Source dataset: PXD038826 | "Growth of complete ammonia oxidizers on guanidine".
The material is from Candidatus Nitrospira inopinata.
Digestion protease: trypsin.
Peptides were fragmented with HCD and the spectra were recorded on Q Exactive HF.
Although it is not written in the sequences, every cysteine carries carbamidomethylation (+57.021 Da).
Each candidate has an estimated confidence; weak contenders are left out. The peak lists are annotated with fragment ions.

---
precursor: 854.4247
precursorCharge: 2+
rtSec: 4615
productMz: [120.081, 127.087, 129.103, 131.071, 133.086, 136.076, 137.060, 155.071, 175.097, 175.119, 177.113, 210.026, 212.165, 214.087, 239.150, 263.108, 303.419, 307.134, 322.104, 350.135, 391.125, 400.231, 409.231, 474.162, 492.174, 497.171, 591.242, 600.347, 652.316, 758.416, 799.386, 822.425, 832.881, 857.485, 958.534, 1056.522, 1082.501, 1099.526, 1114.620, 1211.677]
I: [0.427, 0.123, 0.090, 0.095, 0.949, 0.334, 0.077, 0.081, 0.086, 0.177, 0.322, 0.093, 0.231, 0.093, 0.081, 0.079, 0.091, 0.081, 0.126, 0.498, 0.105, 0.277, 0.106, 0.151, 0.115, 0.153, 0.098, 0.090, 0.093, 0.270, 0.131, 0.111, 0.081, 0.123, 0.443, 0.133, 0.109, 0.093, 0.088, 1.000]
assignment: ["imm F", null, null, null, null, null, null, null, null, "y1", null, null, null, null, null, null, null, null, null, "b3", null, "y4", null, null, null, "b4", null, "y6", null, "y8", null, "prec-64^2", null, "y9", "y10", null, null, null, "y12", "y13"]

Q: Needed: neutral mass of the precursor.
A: The neutral mass is 1706.835 Da, from (m/z − 1.00728) × 2.

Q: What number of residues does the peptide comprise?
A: 17 residues in total.

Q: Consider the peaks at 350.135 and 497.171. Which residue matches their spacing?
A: gap=147.036; residue=methionine (M) with oxidation; residue mass=147.035

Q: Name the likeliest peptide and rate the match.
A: SDFM[+15.9949]PGVTVSASLPAGR (near certain, 99%)